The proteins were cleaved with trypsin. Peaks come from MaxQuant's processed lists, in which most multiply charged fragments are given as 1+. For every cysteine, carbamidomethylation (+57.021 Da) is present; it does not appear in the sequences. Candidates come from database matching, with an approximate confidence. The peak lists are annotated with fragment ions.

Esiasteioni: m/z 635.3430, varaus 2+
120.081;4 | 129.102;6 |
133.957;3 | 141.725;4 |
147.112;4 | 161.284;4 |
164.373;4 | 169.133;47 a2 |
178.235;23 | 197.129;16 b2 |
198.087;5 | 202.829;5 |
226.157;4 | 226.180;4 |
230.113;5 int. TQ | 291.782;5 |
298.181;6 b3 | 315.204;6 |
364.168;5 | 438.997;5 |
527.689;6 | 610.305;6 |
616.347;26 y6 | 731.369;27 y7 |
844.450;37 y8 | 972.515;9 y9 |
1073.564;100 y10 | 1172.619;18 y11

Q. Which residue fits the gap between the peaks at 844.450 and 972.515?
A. For a gap of 128.065, the match is glutamine (Q), with residue mass 128.059.

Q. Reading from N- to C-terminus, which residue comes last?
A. Arginine (R).

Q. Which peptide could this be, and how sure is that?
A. PVTQLDGLEAAR
Probability: 99%

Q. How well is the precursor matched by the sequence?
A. A theoretical m/z of 635.3435 puts the error at -0.8 ppm.

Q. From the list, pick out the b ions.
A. b2 and b3.